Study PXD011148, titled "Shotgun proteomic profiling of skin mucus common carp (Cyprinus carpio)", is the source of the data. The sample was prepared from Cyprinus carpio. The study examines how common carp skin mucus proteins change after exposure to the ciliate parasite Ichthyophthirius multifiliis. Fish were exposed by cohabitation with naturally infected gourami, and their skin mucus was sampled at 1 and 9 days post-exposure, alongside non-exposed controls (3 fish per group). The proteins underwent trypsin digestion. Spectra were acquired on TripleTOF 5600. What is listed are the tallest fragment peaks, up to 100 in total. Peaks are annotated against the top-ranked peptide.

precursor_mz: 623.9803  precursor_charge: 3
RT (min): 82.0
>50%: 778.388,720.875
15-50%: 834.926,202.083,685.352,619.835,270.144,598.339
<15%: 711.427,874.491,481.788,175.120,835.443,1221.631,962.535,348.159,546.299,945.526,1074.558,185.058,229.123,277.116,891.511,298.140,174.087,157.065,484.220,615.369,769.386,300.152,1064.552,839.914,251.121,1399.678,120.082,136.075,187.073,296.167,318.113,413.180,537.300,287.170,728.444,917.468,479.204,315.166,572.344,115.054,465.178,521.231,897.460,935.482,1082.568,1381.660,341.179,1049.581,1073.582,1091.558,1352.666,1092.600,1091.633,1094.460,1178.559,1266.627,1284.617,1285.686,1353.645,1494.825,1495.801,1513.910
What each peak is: y1 +R (175.120), y5 (615.369), y6 +I (728.444), y7 +Y (891.511), y8 +A (962.535), y8 2+ (481.788), y9 2+ +E (546.299), y10 2+ +F (619.835), y11 2+ +M (685.352), y12 2+ +A (720.875), y13 2+ +D (778.388), y14 2+ +I (834.926), b2 +SN (202.083), b3 +I (315.166), y5-NH3 (598.339), y6-NH3 (711.427), y7-NH3 (874.491), y8-NH3 (945.526), y9-H2O (1073.582), y9-NH3 (1074.558), y9-H2O 2+ (537.300), y10-NH3 (1221.631), y11-NH3 (1352.666), y13-H2O 2+ (769.386), b2-NH3 (185.058), b3-NH3 (298.140), b15-NH3 2+ (839.914), a2 (174.087), a3 (287.170), int DA (187.073), int FE (277.116), int DAM (318.113), int DAMF (465.178), imm(F) (120.082), imm(Y) (136.075)
Matches: {"SNIDAMFEAYIGNLRR": 0.99}
Elemental formula: C81H128N24O25S
Error: -0.7 ppm
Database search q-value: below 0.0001
Protein match: Keratin 5 (LOC109074718, A0A8C2FAJ5)
Residues: 259-274
Protein's organism: Cyprinus carpio
Observed mass: 1868.919 Da